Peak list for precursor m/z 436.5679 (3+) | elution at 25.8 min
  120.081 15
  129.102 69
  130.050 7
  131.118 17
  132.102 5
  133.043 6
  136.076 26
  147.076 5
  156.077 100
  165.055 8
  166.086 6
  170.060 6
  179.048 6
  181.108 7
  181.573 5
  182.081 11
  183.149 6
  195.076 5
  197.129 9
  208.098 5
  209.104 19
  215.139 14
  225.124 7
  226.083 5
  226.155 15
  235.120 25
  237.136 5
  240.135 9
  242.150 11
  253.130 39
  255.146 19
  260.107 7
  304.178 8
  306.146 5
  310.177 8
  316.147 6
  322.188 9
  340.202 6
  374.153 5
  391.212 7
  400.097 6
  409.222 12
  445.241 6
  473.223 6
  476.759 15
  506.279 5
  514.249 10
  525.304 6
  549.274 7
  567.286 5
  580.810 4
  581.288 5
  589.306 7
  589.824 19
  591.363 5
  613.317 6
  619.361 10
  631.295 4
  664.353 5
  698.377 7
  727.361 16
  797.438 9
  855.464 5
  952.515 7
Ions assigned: 133.043 -> Imm-C(cam) | 156.077 -> y1 | 225.124 -> b2-NH3 | 237.136 -> y2-H2O | 242.150 -> b2 | 255.146 -> y2 | 340.202 -> int. NPK | 374.153 -> int. NVC(+57.02) | 473.223 -> int. NVC(+57.02)V | 476.759 -> y8++ | 514.249 -> y4 | 589.306 -> y10-NH3++ | 613.317 -> y5 | 727.361 -> y6 | 855.464 -> y7 | 952.515 -> y8
Likeliest peptide: LQNPKNVC(+57.02)VVH [99%]
Chemical formula: C56H94N18O16S
Monoisotopic mass: 1306.6816 Da
Cleavages seen: 8 of 10
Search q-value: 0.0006
Residues the ladder does not order: L1-Q2, C8-V9

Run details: The sample was prepared from Homo sapiens. The protease used was chymotrypsin. MS instrument: Orbitrap Eclipse | fragmentation: HCD.